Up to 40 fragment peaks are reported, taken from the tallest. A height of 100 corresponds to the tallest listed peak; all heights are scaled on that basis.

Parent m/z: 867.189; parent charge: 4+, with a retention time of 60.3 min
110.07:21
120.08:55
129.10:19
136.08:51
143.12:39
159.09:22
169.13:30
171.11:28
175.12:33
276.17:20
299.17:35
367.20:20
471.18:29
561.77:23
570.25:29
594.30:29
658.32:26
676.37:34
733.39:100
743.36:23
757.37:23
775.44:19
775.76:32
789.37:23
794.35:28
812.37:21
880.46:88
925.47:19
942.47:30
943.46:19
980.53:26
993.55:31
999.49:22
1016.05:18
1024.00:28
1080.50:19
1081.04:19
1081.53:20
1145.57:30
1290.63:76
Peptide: GLQPVPDEEVIELYGGTQHIPLYQMSGFYGK
Estimated probability: 90%
Elemental formula: C159H237N37O48S
Calculated mass: 3464.6962 Da
Explained intensity: 42%
Protein match: 5'-nucleotidase domain-containing protein 2 (NT5DC2, Q9H857)
Protein's organism: Homo sapiens
Stretches of unproven order: G1-L2, P4-L13, G15-I20, P21-L22, Y23-Q24, S26-F28, Y29-K31
Identified fragments: [(110.07, "imm(H)"), (120.08, "imm(F)"), (129.10, "y1-H2O"), (136.08, "imm(Y)"), (143.12, "a2"), (171.11, "b2"), (299.17, "b3"), (367.20, "y3"), (471.18, "internal PDEE"), (570.25, "internal PDEEV"), (658.32, "y6"), (789.37, "y7"), (942.47, "y17++"), (1024.00, "y18++"), (1080.50, "y9"), (1290.63, "y11")]

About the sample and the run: Organism(s): Homo sapiens. Peptides were produced with trypsin as the protease. Precursor fragmentation: HCD.